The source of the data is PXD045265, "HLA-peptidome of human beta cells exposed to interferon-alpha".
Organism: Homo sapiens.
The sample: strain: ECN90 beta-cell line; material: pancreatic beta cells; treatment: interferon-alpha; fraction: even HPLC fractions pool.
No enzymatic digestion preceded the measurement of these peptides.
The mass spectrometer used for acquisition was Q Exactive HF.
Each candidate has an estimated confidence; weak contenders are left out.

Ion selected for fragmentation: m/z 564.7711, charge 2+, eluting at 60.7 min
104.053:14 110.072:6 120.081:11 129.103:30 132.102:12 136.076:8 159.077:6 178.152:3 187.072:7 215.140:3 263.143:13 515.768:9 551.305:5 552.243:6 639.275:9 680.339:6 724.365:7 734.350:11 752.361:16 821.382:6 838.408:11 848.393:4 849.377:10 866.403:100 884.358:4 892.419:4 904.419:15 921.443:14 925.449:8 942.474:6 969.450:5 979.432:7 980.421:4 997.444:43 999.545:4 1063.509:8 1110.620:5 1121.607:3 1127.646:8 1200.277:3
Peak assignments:
104.053: immonium M
110.072: immonium H
132.102: y1
159.077: a2
187.072: b2
263.143: y2
552.243: b5
639.275: b6
724.365: a7
734.350: b7-H2O
752.361: b7
838.408: a8
848.393: b8-H2O
849.377: b8-NH3
866.403: b8
925.449: y8-NH3
942.474: y8
969.450: a9
979.432: b9-H2O
980.421: b9-NH3
997.444: b9
Rank 1: GEIDHSINML - secure
Modifications: none; Formula: C47H77N13O17S; Calculated monoisotopic mass: 1127.5281 Da; Precursor mass error: -0.4 ppm; Matched intensity: 67%; Source protein: E3 ubiquitin-protein ligase RNF146 (RNF146, Q9NTX7); Residues: 6-15; Organism: Homo sapiens; Precursor neutral mass: 1127.528 Da